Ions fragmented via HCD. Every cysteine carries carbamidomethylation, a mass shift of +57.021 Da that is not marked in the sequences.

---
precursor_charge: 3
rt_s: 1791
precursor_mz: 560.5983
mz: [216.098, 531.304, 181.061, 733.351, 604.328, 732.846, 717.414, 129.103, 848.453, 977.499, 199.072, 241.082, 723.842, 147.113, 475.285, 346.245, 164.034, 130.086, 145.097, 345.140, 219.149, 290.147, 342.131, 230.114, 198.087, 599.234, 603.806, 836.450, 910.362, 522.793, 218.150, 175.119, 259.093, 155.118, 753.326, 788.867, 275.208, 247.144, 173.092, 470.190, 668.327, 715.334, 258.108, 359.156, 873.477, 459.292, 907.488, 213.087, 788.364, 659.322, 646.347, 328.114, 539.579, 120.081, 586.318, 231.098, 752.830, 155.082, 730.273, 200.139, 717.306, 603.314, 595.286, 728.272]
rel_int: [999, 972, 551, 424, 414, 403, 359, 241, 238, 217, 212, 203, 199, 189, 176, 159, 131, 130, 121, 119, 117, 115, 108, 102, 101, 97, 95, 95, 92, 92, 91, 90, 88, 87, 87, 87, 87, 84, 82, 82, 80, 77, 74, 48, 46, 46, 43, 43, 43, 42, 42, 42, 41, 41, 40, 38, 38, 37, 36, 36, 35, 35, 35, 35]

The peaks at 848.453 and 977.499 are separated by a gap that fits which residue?
The residue matching the gap of 129.046 is glutamate (E), residue mass 129.043.

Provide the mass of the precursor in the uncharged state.
1678.773 Da, the result of (m/z minus 1.00728) times 3.

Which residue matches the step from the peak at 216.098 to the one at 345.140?
The gap amounts to 129.042; the matching residue is glutamate (E) at residue mass 129.043.

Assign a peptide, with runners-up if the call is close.
SQEETQEMLEEAKK, probability 99%

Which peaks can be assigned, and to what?
y(1)	147.113
y(2)	275.208
y(3)	346.245
y(4)	475.285
y(5)	604.328
y(6)	717.414
y(7)	848.453
y(8)	977.499
y(10)++	603.806
y(11)++	668.327
y(12)++	732.846
b(2)	216.098
b(3)	345.140
y(1)-H2O	129.103
y(1)-NH3	130.086
y(5)-H2O	586.318
y(10)-NH3++	595.286
y(11)-H2O++	659.322
y(12)-H2O++	723.842
y(13)-NH3++	788.364
b(2)-H2O	198.087
b(2)-NH3	199.072
b(3)-NH3	328.114
int. AK	200.139
int. ET-H2O	213.087
int. TQ	230.114
int. ET	231.098
int. EE-H2O	241.082
int. QE	258.108
int. EE	259.093
int. ETQ	359.156
y(12)++ M+1	733.351